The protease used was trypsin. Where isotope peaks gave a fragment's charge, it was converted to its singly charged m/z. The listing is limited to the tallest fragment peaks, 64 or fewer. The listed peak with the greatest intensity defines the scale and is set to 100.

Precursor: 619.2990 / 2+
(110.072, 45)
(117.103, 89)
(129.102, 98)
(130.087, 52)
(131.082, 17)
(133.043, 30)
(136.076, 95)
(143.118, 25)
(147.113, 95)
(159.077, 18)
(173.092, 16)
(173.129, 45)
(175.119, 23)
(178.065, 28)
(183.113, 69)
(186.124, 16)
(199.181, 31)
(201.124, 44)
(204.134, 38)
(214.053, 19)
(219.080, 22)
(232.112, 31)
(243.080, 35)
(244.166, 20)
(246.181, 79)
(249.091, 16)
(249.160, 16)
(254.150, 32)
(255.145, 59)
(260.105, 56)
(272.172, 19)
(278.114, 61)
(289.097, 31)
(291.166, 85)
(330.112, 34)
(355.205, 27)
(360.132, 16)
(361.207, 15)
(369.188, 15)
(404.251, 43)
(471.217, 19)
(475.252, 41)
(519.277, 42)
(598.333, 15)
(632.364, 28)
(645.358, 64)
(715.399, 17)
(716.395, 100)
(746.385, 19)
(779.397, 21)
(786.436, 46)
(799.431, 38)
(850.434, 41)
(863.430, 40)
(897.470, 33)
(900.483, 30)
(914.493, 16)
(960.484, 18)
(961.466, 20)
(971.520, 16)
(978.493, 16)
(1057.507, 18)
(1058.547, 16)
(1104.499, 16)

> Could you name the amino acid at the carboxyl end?
Lysine, symbol K.

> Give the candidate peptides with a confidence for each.
#1 VC[Carbamidomethyl]QAM[Oxidation]IDISGK | 99%

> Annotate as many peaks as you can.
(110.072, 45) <?>
(117.103, 89) <?>
(129.102, 98) <y1-H2O>
(130.087, 52) <y1-NH3>
(131.082, 17) <?>
(133.043, 30) <immonium C(cam)>
(136.076, 95) <?>
(143.118, 25) <?>
(147.113, 95) <y1>
(159.077, 18) <?>
(173.092, 16) <?>
(173.129, 45) <?>
(175.119, 23) <?>
(178.065, 28) <?>
(183.113, 69) <?>
(186.124, 16) <y2-H2O>
(199.181, 31) <?>
(201.124, 44) <?>
(204.134, 38) <y2>
(214.053, 19) <?>
(219.080, 22) <?>
(232.112, 31) <a2>
(243.080, 35) <?>
(244.166, 20) <?>
(246.181, 79) <?>
(249.091, 16) <?>
(249.160, 16) <?>
(254.150, 32) <?>
(255.145, 59) <?>
(260.105, 56) <b2>
(272.172, 19) <?>
(278.114, 61) <?>
(289.097, 31) <?>
(291.166, 85) <y3>
(330.112, 34) <?>
(355.205, 27) <?>
(360.132, 16) <int(C[Carbamidomethyl]QA)>
(361.207, 15) <?>
(369.188, 15) <?>
(404.251, 43) <y4>
(471.217, 19) <?>
(475.252, 41) <?>
(519.277, 42) <y5>
(598.333, 15) <?>
(632.364, 28) <y6>
(645.358, 64) <?>
(715.399, 17) <y7-CH4SO>
(716.395, 100) <?>
(746.385, 19) <?>
(779.397, 21) <y7>
(786.436, 46) <y8-CH4SO>
(799.431, 38) <?>
(850.434, 41) <y8>
(863.430, 40) <?>
(897.470, 33) <?>
(900.483, 30) <?>
(914.493, 16) <y9-CH4SO>
(960.484, 18) <y9-H2O>
(961.466, 20) <y9-NH3>
(971.520, 16) <?>
(978.493, 16) <y9>
(1057.507, 18) <?>
(1058.547, 16) <?>
(1104.499, 16) <?>

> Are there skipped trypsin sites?
There are none.